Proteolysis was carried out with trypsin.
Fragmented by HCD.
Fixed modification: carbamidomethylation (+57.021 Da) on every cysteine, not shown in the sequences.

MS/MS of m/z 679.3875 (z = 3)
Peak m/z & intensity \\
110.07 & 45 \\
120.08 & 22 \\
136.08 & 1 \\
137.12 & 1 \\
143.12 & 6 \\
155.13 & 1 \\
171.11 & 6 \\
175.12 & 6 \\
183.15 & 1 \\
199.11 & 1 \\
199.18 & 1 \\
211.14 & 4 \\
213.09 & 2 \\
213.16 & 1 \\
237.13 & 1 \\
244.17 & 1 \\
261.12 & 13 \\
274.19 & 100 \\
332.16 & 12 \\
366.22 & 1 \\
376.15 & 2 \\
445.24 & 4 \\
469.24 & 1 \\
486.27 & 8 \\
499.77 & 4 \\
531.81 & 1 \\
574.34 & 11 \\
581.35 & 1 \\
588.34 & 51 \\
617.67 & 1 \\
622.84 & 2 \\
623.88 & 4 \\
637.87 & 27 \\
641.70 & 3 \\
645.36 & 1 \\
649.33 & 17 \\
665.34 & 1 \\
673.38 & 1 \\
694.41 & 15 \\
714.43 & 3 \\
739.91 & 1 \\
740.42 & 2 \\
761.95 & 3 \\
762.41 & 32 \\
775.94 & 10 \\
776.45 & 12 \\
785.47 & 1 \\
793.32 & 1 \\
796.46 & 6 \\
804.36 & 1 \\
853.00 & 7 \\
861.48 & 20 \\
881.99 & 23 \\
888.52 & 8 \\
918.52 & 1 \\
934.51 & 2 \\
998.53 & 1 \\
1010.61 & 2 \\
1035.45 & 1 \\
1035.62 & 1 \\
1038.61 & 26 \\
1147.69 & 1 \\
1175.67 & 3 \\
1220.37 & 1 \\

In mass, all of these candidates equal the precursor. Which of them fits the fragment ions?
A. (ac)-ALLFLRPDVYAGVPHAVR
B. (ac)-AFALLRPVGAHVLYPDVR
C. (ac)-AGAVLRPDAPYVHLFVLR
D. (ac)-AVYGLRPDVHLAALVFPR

B
In terms of matched b and y ions, the counts are 3 for A, 22 for B, 1 for C and 1 for D.

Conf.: 99%
Ions assigned:
110.07	immonium H
120.08	immonium F
136.08	immonium Y
175.12	y1
213.09	internal PD
213.16	internal VL
237.13	internal HV
261.12	b2
274.19	y2
332.16	b3
376.15	internal YPD
445.24	b4
469.24	y4-NH3
486.27	y4
499.77	y8^2+
588.34	b11^2+
637.87	b12^2+
641.70	y17^3+
649.33	y5
673.38	p-H2O^3+
694.41	b13^2+
714.43	b6
739.91	y13^2+
740.42	y13^2+ iso1
762.41	y6
775.94	b14^2+
776.45	b14^2+ iso1
796.46	y14^2+
853.00	y15^2+
861.48	y7
881.99	b16^2+
888.52	y16^2+
1010.61	a10
1038.61	b10
1175.67	b11